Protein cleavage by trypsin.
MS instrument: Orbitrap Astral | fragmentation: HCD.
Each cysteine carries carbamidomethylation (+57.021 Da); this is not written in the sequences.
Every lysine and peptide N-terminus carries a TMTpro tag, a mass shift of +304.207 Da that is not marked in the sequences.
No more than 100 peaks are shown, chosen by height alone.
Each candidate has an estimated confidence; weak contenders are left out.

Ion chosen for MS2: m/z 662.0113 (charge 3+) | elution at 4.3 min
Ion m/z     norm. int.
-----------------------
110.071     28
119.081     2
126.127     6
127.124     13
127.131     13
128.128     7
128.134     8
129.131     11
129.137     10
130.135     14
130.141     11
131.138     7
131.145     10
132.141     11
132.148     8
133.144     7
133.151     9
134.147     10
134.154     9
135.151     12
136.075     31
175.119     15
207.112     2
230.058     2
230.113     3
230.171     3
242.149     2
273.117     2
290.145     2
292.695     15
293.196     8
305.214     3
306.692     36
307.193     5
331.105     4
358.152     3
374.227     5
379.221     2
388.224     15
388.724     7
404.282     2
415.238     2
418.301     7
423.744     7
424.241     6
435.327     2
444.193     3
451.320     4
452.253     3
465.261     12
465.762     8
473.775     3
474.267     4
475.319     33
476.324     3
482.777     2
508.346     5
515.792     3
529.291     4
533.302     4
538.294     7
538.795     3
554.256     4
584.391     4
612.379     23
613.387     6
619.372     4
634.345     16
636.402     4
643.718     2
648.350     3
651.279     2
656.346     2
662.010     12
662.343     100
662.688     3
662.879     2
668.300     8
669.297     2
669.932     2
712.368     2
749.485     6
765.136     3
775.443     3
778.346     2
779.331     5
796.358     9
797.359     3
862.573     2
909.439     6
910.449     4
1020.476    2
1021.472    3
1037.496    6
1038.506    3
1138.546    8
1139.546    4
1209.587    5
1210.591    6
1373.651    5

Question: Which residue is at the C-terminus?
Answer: Arginine, written R.

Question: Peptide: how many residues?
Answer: Number of residues: 14.

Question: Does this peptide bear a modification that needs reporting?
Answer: None to report.

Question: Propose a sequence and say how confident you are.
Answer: LGHYATQLQNTYDR
P(correct): 99%

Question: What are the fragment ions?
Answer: 175.119 [y1]; 290.145 [y2]; 554.256 [y4]; 668.300 [y5]; 796.358 [y6]; 909.439 [y7]; 1037.496 [y8]; 1138.546 [y9]; 1209.587 [y10]; 418.301 [b1]; 475.319 [b2]; 612.379 [b3]; 306.692 [b3^2]; 775.443 [b4]; 388.224 [b4^2]; 423.744 [b5^2]; 474.267 [b6^2]; 538.294 [b7^2]; 273.117 [y2-NH3]; 651.279 [y5-NH3]; 778.346 [y6-H2O]; 779.331 [y6-NH3]; 1020.476 [y8-NH3]; 379.221 [b4-H2O^2]; 465.261 [b6-H2O^2]; 529.291 [b7-H2O^2]; 662.010 [parent^3]; 230.113 [internal-TQ]; 242.149 [internal-QL]; 358.152 [internal-GHY]; 110.071 [imm(H)]; 136.075 [imm(Y)]; 305.214 [intact tag]; 126.127 [reporter ion]; 127.124 [reporter ion]; 127.131 [reporter ion]; 128.128 [reporter ion]; 128.134 [reporter ion]; 129.131 [reporter ion]; 129.137 [reporter ion]; 130.135 [reporter ion]; 130.141 [reporter ion]; 131.138 [reporter ion]; 131.145 [reporter ion]; 132.141 [reporter ion]; 132.148 [reporter ion]; 133.144 [reporter ion]; 133.151 [reporter ion]; 134.147 [reporter ion]; 134.154 [reporter ion]; 135.151 [reporter ion]; 307.193 [b3^2 13C]; 388.724 [b4^2 13C]; 465.762 [b6-H2O^2 13C]; 476.324 [b2 13C]; 538.795 [b7^2 13C]; 613.387 [b3 13C]; 669.297 [y5 13C]; 797.359 [y6 13C]; 910.449 [y7 13C]; 1021.472 [y8-NH3 13C]; 1038.506 [y8 13C]; 1139.546 [y9 13C]; 1210.591 [y10 13C]

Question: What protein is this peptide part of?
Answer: Signal transducer and activator of transcription 5B (STAT5B, P51692), residues 87 to 100.

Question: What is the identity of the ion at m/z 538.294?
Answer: The signal at m/z 538.294 corresponds to b7^2, namely the first 7 residues (LGHYATQ), charge 2+.